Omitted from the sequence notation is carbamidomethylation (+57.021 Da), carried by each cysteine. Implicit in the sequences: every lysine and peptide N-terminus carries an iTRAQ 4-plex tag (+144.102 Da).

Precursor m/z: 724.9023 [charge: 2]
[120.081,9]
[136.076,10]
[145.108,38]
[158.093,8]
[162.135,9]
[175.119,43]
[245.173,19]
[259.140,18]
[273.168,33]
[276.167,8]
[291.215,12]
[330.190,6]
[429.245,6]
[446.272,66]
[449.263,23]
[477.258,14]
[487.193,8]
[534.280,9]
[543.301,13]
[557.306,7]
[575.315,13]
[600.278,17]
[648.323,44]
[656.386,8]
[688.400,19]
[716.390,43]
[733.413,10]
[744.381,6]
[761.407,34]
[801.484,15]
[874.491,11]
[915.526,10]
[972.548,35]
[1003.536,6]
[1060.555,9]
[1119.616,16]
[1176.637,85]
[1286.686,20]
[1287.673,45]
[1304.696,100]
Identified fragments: 1176.637 = y11 | 446.272 = y4 | 648.323 = b5 | 175.119 = y1 | 716.390 = precursor-17^2+ | 145.108 = tag ion | 972.548 = y9 | 761.407 = b6 | 273.168 = b1 | 449.263 = a3 | 688.400 = y6 | 245.173 = a1 | 259.140 = y2-17 | 1119.616 = y10 | 801.484 = y7 | 477.258 = b3 | 575.315 = y5 | 874.491 = b7 | 915.526 = y8 | 733.413 = a6 | 1060.555 = b9 | 534.280 = b4 | 120.081 = imm. F | 158.093 = y1-17 | 276.167 = y2 | 557.306 = y5-18 | 744.381 = b6-17 | 1003.536 = b8 | 429.245 = y4-17 | 330.190 = b2
Call: QGFGNLLEGLTR
Assignment confidence: 0.99
Alternatives: none
Elemental formula: C61[13C]3H105N18[15N]O19
Intensity explained: 73%
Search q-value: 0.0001
Precursor neutral mass: 1447.790 Da
Specificity: one end was not made by the enzyme

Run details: Source species: Mus musculus. Sample details: material: sperm; itraq mix: Cmtm4 knockout and wild type. The protease used was trypsin. The instrument was Q Exactive.